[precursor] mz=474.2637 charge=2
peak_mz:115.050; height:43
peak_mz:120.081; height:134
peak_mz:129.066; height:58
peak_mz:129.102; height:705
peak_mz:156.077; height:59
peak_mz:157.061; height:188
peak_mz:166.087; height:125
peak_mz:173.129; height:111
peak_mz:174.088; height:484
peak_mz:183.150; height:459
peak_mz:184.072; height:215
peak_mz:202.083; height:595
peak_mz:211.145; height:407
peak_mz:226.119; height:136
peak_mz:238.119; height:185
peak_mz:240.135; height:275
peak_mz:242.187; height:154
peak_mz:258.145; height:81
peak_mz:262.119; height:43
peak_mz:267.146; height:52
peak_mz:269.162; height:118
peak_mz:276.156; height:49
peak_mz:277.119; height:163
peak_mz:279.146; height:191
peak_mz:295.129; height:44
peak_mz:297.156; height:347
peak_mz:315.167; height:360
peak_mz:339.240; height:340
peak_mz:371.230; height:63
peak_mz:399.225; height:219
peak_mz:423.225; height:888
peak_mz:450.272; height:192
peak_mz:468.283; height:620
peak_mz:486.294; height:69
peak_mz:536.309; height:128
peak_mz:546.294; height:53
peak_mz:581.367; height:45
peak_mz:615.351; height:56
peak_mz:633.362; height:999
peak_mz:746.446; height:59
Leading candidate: NSLPIKEF
How sure: almost certain, 99%
Calculated mass: 946.5124 Da | Bonds covered: 6 of 7 | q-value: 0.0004 | Precursor neutral mass: 946.513 Da | Stretches of unproven order: N1-S2
Assignments:
* 633.362 = y5
* 423.225 = y3
* 468.283 = PIKE internal
* 202.083 = b2
* 174.088 = a2
* 183.150 = LP-CO internal
* 211.145 = LP internal
* 315.167 = b3
* 297.156 = b3-H2O
* 339.240 = PIK internal
* 240.135 = KE-H2O internal
* 184.072 = b2-H2O
* 277.119 = y2-H2O
* 242.187 = IK internal
* 120.081 = immonium F
* 536.309 = y4
* 166.087 = y1
* 258.145 = KE internal
* 371.230 = IKE internal
* 746.446 = y6
* 615.351 = y5-H2O
* 295.129 = y2

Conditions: The sample was taken from Caenorhabditis elegans. Recorded for this sample: strain: syp-4::ha(ie29); gfp::cosa-1(meIs8); genotype: HA-tagged SYP-4, GFP-tagged COSA-1; material: meiotic nuclei from germline; time: young adult (48 hours after L1); medium: peptone-enriched nematode growth medium with E. coli OP50; treatment: bait: anti-HA antibody (SYP-4::HA); extract: anti-HA immunoprecipitation, in-gel digestion. For digestion, chymotrypsin was used.